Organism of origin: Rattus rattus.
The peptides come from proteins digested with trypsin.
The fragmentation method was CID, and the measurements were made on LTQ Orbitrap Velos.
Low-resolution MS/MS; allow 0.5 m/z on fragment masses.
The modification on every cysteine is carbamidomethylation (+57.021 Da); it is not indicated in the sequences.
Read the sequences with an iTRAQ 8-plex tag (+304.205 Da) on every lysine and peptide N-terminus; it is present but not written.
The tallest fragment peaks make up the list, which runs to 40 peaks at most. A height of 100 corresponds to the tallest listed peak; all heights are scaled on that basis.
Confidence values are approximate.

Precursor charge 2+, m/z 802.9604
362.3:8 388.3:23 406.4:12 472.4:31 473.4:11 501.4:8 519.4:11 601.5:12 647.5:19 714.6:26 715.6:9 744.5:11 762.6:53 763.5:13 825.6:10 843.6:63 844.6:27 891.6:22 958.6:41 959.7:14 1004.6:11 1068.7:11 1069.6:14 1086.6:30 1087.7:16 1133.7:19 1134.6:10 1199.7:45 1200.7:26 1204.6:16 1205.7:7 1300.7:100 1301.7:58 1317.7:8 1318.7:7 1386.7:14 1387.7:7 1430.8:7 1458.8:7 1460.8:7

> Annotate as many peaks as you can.
b9-NH3 1300.7; y7 843.6; b9-NH3 isotope 1301.7; b4 762.6; y10 1199.7; y8 958.6; y4 472.4; y9 1086.6; y7 isotope 844.6; y6 714.6; y10 isotope 1200.7; b5 891.6; b3 647.5; b7 1133.7; b8 1204.6; y9 isotope 1087.7; y8 isotope 959.7; y9-NH3 1069.6; b4 isotope 763.5; b1 406.4; y5 601.5; y4 isotope 473.4; b2 519.4; b6 1004.6; b4-H2O 744.5; y9-H2O 1068.7; y7-H2O 825.6; b7 isotope 1134.6; y6 isotope 715.6; b9 1317.7; b2-H2O 501.4; b8 isotope 1205.7; b10 1430.8; b9 isotope 1318.7

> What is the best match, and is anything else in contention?
TLQDEIEAILR, 99%

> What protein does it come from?
Methionine synthase (Mtr, Q9Z2Q4, Rattus norvegicus), residues 4 to 14.

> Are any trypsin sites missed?
No.